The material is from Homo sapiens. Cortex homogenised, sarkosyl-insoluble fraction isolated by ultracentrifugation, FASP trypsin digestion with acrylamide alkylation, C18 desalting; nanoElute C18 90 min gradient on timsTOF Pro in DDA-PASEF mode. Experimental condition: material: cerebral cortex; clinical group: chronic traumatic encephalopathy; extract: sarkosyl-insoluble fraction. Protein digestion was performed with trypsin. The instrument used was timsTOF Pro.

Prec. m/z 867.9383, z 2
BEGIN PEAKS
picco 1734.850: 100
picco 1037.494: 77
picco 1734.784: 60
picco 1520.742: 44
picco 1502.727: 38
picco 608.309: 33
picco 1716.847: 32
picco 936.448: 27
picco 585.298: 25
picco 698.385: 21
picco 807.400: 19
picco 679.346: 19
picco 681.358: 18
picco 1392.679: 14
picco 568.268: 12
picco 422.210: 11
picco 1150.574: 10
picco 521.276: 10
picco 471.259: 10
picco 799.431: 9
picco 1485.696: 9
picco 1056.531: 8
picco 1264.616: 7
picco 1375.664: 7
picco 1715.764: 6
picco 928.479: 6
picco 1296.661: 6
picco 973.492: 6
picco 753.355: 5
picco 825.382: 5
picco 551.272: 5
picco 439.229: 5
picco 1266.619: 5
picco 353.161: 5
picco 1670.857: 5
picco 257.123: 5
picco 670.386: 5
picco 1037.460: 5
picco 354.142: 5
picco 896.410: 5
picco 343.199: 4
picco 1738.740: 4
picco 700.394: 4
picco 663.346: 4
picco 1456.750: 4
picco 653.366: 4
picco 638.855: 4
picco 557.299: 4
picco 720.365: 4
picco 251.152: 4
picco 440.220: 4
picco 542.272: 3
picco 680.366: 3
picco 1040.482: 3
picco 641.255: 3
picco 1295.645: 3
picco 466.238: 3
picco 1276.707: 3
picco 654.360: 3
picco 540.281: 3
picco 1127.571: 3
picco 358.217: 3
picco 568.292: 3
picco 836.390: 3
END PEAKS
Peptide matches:
* TIQQNITEQASVM[+15.9949]QK	99%
Chemical formula: C71H123N21O27S
Source protein: Deubiquitinating protein VCPIP1 (VCPIP1, Q96JH7)
Organism: Homo sapiens
Observed mass: 1733.862 Da
Order taken from the database: T1-I2, M13-K15
Annotated peaks: 257.123 [int QQ] | 343.199 [b(3)] | 422.210 [y(3)] | 471.259 [b(4)] | 521.276 [y(4)] | 568.268 [b(5)-NH3] | 585.298 [b(5)] | 608.309 [y(5)] | 670.386 [a(6)] | 679.346 [y(6)] | 680.366 [b(6)-H2O] | 681.358 [b(6)-NH3] | 698.385 [b(6)] | 799.431 [b(7)] | 807.400 [y(7)] | 928.479 [b(8)] | 936.448 [y(8)] | 973.492 [y(9)-CH4SO] | 1037.494 [y(9)] | 1056.531 [b(9)] | 1127.571 [b(10)] | 1150.574 [y(10)] | 1264.616 [y(11)] | 1295.645 [b(12)-H2O] | 1296.661 [b(12)-NH3] | 1375.664 [y(12)-NH3] | 1392.679 [y(12)] | 1456.750 [y(13)-CH4SO] | 1502.727 [y(13)-H2O] | 1520.742 [y(13)]